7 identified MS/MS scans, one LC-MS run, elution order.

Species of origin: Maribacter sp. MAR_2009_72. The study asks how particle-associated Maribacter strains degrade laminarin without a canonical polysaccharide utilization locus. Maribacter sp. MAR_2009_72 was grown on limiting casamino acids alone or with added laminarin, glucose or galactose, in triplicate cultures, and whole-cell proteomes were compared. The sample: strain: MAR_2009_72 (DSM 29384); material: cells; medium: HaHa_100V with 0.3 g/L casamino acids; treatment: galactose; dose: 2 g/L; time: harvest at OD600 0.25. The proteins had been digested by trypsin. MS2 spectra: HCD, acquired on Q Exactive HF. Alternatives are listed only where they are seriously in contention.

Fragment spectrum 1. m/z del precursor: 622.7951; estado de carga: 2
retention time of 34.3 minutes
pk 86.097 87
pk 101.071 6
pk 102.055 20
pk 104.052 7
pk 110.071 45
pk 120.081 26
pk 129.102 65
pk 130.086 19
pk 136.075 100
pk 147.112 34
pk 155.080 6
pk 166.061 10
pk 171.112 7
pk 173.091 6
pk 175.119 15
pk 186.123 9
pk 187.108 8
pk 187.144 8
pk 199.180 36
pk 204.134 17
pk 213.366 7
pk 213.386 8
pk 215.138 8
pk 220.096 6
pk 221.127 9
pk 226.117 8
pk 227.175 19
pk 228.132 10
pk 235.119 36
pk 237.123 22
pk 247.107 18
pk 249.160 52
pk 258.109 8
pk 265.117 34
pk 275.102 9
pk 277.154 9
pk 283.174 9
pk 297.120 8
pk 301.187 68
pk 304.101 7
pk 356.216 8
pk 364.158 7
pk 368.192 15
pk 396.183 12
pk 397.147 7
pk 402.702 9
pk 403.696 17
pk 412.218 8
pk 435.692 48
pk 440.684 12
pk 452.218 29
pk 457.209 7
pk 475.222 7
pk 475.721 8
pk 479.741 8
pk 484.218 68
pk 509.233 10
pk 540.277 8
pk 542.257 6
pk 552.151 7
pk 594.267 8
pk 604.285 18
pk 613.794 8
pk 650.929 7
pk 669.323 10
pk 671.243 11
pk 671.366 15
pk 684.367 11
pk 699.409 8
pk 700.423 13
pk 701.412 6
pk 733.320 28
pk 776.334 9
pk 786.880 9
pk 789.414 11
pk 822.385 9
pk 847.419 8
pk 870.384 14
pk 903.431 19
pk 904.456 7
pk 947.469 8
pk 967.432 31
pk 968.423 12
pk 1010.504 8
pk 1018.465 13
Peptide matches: {"YLPHEFM[+15.9949]YK at M+1": 0.99}
Elemental formula: C60H82N12O15S
Peak labels:
Imm-L/I	86.10
Imm-E	102.06
Imm-M	104.05
Imm-H	110.07
Imm-F	120.08
y1-18	129.10
y1-17	130.09
Imm-Y	136.08
y1	147.11
internal PH	235.12
a2	249.16
b2	277.15
internal PHE	364.16
y6-64(2+)	403.70
y6(2+)	435.69
y7-64(2+)	452.22
y3	457.21
y7(2+)	484.22
y4-64	540.28
y5-64	669.32
y5	733.32
y6	870.38
y7-64	903.43
y7	967.43

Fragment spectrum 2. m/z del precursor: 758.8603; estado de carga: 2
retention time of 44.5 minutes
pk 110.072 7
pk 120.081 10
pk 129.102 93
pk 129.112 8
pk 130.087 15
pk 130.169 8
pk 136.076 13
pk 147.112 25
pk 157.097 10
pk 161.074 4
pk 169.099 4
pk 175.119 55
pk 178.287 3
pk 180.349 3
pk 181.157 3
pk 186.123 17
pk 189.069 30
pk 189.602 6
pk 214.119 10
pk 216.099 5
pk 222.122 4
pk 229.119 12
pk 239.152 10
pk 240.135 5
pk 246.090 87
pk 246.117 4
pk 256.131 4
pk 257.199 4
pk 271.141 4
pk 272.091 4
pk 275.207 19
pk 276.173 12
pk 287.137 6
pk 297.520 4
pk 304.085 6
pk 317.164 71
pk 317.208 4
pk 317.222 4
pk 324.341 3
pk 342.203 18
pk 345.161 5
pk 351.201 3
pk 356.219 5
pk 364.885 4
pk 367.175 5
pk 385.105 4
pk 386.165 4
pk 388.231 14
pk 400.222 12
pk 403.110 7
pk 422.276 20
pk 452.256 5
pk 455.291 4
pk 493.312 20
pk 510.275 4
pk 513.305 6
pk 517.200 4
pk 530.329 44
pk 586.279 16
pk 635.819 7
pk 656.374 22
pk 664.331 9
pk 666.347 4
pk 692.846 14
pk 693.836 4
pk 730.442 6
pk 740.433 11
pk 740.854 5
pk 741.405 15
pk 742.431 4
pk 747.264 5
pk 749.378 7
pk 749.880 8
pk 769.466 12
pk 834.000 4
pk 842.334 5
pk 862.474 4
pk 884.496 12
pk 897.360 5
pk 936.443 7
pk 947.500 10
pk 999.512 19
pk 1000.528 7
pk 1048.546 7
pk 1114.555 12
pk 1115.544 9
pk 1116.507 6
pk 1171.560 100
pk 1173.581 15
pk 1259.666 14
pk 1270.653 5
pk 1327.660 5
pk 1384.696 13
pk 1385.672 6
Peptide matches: {"MGGVGDDDIYAFKK at M+1": 0.99}
Elemental formula: C67H102N16O22S
Peak labels:
Imm-F	120.08
y1-18	129.10
y1-17	130.09
Imm-Y	136.08
y1	147.11
internal GV	157.10
a2	161.07
b2	189.07
internal GGV	214.12
internal DI	229.12
b3	246.09
y2-18	257.20
internal GGVG	271.14
y2	275.21
internal FK	276.17
a4	317.16
b4	345.16
internal GDDD	403.11
y3	422.28
y4	493.31
internal YAFK	510.28
b6	517.20
y10(2+)	586.28
y11(2+)	635.82
y5	656.37
y12(2+)	664.33
y13(2+)	692.85
b8	747.26
y6	769.47
b9-18	842.33
y7	884.50
y8	999.51
y9	1114.56
y10	1171.56
y11	1270.65
y12	1327.66
y13	1384.70

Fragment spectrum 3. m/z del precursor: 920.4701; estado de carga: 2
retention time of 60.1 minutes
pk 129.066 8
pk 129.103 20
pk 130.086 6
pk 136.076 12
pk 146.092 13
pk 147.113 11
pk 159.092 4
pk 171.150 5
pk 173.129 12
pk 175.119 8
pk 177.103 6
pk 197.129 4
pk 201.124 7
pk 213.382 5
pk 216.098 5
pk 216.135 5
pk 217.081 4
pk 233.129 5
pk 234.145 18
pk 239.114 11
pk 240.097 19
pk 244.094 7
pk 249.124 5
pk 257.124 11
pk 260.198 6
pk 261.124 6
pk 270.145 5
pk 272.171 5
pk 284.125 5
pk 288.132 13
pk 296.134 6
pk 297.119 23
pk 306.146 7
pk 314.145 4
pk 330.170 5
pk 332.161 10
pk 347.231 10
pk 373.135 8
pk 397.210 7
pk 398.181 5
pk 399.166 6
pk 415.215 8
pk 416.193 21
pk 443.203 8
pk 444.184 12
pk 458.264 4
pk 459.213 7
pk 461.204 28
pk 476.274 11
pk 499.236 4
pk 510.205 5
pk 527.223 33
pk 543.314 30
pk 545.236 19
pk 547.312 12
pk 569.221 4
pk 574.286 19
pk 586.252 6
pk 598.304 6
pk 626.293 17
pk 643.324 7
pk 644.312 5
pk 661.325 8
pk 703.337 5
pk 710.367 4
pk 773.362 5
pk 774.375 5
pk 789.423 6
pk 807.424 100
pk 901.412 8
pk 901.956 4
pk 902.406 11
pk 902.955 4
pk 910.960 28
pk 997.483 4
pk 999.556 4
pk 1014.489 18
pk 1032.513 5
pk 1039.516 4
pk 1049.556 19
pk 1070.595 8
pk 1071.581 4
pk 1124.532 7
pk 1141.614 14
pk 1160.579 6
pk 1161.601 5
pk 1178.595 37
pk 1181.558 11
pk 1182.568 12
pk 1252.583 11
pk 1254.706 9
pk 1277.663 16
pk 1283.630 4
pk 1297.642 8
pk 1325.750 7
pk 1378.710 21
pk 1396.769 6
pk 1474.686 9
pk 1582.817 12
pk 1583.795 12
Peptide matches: {"QQGFTVEEIPYAEISK at M+1": 0.99}
Elemental formula: C83H127N19O28
Peak labels:
y1-18	129.10
y1-17	130.09
Imm-Y	136.08
y1	147.11
internal TV-28	173.13
internal TV	201.12
y2-18	216.14
internal PY-28	233.13
y2	234.15
b2-18	239.11
b2-17	240.10
internal FT	249.12
b2	257.12
internal PY	261.12
internal GFT-18	288.13
b3-18	296.13
b3-17	297.12
internal GFT	306.15
b3	314.15
internal PYA	332.16
y3	347.23
b4-18	443.20
b4-17	444.18
y4-18	458.26
internal TVEE	459.21
internal PYAE	461.20
y4	476.27
b5-17	545.24
y5	547.31
internal PYAEI	574.29
b6-18	643.32
b6-17	644.31
b6	661.33
y6	710.37
y7-18	789.42
y7	807.42
b8-18	901.41
b8-17	902.41
prec-18(2+)	910.96
b9-18	1014.49
b9	1032.51
y9	1049.56
y10-18	1160.58
y10	1178.60
y11	1277.66
y12	1378.71
b13-18	1474.69
y14	1582.82

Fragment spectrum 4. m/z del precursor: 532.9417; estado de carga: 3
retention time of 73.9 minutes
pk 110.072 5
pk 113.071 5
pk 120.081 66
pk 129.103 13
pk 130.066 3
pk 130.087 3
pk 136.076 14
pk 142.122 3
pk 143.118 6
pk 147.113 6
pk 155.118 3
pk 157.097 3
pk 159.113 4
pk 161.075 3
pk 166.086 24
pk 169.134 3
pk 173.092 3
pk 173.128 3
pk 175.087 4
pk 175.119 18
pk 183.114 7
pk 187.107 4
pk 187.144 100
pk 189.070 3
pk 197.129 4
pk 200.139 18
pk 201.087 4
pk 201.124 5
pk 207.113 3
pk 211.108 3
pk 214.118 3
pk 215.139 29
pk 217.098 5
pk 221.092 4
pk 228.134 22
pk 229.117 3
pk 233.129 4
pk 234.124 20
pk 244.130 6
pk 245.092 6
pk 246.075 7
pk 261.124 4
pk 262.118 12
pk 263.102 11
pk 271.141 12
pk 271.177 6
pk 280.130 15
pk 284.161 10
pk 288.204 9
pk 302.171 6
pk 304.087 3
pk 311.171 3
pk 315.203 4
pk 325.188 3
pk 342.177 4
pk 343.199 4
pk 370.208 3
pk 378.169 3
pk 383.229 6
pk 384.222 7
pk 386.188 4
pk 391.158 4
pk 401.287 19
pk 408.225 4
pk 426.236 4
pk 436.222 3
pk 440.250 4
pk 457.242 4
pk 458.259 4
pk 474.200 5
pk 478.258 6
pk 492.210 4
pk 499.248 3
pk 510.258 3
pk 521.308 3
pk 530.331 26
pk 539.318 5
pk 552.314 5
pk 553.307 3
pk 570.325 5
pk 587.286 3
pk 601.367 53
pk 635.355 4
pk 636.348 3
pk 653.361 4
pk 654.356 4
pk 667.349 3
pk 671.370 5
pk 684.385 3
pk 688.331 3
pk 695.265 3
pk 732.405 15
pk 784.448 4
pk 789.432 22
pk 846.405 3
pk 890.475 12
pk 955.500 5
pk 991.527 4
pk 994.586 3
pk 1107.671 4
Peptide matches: {"NFETLTTGMAEILR at M+1": 0.99}
Elemental formula: C69H114N18O23S
Peak labels:
Imm-F	120.08
y1	175.12
a2	234.12
b2-17	245.09
b2	262.12
y2-17	271.18
y2	288.20
internal FET	378.17
b3	391.16
y3	401.29
b4-18	474.20
b4	492.21
y4	530.33
b5-18	587.29
y5	601.37
b6-18	688.33
y6	732.41
y7	789.43
b8-18	846.41
y8	890.48
y9	991.53

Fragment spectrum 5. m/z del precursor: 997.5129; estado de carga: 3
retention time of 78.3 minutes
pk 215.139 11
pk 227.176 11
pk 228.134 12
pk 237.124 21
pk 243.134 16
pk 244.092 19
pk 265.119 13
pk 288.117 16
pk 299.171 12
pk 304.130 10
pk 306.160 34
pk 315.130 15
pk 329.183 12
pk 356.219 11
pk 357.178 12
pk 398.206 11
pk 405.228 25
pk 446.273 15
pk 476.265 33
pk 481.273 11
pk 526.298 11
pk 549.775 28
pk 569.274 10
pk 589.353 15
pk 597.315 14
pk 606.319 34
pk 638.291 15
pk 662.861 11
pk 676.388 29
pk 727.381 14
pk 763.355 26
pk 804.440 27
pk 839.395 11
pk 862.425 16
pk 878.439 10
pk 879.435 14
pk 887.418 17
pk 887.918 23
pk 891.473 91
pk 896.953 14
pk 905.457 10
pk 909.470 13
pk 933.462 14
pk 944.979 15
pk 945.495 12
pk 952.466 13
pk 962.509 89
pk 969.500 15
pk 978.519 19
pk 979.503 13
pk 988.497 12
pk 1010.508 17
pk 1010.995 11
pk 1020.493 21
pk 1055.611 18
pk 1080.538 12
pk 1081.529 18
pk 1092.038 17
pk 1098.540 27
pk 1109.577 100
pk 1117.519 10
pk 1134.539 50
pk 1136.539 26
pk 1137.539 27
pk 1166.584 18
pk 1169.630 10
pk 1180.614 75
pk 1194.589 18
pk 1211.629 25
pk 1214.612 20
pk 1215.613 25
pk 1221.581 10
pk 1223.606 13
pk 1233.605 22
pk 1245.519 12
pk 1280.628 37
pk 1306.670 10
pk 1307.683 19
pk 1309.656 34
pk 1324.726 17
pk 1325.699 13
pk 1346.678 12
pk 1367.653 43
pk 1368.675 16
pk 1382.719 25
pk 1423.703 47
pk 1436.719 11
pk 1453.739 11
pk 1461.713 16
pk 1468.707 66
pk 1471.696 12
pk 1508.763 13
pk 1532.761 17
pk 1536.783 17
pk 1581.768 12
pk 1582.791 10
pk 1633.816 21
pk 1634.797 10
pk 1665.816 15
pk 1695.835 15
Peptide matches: {"QAGLKQDDIELIELNEAFASQSLAVMR at M+1": 0.99}
Elemental formula: C129H213N35O44S
Peak labels:
internal IE-28	215.14
internal LI	227.18
internal LN	228.13
internal IE	243.13
internal QD	244.09
y2	306.16
internal NEA	315.13
internal QSL	329.18
internal IEL	356.22
internal ELN	357.18
y3	405.23
y4	476.27
b5-17	481.27
b10(2+)	549.78
y5	589.35
b11-18(2+)	597.32
b11(2+)	606.32
b12(2+)	662.86
y6	676.39
b13(2+)	727.38
y7	804.44
b8-17	839.40
y8	891.47
b16-17(2+)	896.95
b16(2+)	905.46
b9-17	952.47
y9	962.51
b9	969.50
b10-18	1080.54
b10	1098.54
y10	1109.58
y11	1180.61
b11	1211.63
b12-17	1307.68
y12	1309.66
y13	1423.70
b13-17	1436.72
y14	1536.78
y15	1665.82

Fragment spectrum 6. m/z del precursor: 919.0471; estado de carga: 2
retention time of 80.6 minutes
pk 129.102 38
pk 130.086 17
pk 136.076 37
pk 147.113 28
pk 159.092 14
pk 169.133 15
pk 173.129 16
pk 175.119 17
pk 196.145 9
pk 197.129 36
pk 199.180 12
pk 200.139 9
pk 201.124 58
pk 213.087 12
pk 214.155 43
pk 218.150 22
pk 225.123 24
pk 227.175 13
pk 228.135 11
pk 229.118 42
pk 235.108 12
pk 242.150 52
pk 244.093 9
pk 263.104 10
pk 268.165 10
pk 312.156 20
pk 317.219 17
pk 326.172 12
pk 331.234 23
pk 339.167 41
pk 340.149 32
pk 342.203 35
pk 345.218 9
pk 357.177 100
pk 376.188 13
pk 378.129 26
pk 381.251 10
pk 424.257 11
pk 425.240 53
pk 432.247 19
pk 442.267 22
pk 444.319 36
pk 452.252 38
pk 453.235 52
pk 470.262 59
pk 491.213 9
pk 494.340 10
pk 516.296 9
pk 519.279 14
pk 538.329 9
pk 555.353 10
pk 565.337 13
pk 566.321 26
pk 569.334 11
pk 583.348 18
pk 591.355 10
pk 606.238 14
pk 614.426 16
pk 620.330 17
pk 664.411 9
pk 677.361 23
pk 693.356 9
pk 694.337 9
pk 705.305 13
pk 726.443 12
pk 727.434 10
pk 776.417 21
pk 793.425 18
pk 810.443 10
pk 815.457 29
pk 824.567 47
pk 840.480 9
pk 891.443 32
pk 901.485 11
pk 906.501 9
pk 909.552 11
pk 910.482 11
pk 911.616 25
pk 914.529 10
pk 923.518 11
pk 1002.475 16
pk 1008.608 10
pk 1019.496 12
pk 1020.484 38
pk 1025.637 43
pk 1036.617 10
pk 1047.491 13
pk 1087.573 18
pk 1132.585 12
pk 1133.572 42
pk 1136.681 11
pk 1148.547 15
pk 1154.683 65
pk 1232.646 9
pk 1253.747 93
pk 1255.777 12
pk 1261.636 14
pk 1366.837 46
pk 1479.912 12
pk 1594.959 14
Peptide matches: {"QLDIIVENSPLGIILAK at M+1": 0.99}
Elemental formula: C84H146N20O25
Peak labels:
y1-18	129.10
y1-17	130.09
y1	147.11
internal II-28	199.18
y2-18	200.14
y2-17	201.12
a2	214.16
y2	218.15
b2-17	225.12
internal II	227.18
internal LD	229.12
b2	242.15
internal EN	244.09
internal PLG	268.17
y3	331.23
b3-18	339.17
b3-17	340.15
internal LDI	342.20
b3	357.18
internal PLGI	381.25
a4	442.27
y4	444.32
b4-18	452.25
b4-17	453.24
b4	470.26
a5	555.35
b5-18	565.34
b5-17	566.32
y11-17(2+)	569.33
b5	583.35
y6	614.43
y8	824.57
y10-17	1008.61
y10	1025.64
y11	1154.68
y12	1253.75
y13	1366.84
y14	1479.91

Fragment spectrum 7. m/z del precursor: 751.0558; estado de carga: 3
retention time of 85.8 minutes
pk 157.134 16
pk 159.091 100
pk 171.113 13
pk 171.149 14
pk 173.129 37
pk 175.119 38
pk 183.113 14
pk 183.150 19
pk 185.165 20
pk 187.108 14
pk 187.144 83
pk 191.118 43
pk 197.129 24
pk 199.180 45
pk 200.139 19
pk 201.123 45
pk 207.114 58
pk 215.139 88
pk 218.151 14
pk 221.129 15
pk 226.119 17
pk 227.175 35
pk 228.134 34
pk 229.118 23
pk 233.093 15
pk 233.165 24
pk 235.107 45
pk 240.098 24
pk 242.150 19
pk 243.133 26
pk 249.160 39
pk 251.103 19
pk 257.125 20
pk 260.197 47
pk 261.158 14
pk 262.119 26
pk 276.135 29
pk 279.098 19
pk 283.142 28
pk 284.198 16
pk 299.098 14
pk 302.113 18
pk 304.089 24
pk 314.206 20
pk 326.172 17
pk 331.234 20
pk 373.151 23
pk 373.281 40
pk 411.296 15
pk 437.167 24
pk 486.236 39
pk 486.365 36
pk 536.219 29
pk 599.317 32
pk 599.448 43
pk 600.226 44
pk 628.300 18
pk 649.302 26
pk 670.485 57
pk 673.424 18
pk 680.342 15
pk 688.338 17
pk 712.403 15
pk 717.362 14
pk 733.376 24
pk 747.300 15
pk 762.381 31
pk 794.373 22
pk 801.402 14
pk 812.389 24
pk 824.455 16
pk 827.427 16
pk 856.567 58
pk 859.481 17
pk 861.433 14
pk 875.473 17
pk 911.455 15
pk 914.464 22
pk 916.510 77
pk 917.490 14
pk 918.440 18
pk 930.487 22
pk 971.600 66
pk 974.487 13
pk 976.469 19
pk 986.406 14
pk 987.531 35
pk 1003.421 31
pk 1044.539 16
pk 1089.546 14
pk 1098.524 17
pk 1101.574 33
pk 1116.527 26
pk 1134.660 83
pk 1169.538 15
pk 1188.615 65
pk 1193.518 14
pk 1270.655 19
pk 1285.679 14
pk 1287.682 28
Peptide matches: {"YASDYFQQLYDWAIILIK at M+1": 0.99}
Elemental formula: C110H156N22O29
Peak labels:
Imm-W	159.09
y3(2+)	187.14
a2	207.11
b2	235.11
y2	260.20
internal DWA	373.15
y3	373.28
internal AIIL	411.30
b4	437.17
internal DWAI	486.24
y4	486.37
y5	599.45
b5	600.23
y6	670.49
b6	747.30
y7	856.57
y8	971.60
b8	1003.42
y9	1134.66